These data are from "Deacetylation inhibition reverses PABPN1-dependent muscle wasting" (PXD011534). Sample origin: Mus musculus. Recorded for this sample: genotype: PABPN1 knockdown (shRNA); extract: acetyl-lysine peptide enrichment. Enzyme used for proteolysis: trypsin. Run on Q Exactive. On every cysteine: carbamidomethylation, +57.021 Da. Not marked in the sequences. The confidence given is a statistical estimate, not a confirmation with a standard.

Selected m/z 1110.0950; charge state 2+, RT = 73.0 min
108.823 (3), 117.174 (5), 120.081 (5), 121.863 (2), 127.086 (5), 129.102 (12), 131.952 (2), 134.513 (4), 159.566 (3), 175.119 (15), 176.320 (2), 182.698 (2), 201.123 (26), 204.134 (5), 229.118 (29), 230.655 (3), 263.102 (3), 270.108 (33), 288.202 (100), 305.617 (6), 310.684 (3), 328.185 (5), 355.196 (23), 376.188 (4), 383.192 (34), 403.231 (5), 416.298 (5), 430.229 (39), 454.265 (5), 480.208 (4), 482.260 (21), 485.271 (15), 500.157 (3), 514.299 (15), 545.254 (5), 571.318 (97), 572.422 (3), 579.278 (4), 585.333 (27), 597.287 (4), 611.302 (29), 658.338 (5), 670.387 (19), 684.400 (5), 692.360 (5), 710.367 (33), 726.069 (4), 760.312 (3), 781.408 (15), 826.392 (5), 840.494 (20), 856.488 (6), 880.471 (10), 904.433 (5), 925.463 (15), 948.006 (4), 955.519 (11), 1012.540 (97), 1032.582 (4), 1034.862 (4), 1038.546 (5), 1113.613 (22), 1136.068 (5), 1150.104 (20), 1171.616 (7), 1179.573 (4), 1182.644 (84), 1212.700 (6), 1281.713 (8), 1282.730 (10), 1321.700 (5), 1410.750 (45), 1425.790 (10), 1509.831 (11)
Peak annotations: 175.119: y1, 288.202: y2, 403.231: y3, 571.318: y5, 670.387: y6, 840.494: y7, 955.519: y8, 1012.540: y9, 1182.644: y11, 1281.713: y12, 1410.750: y13, 1509.831: y14, 229.118: b2, 328.185: b3, 482.260: b5, 597.287: b6, 710.367: b7, 579.278: b6-H2O, 692.360: b7-H2O, 201.123: a2, 454.265: a5, 270.108: int(PGD), 383.192: int(PGDI), 611.302: int(PGDIVE)
ID: DIVPGDIVEVAVGDK[+42.0106]VPADIR (likely); DIVPGDIVEVAVGDK[+42.0106]VPADLR (long shot)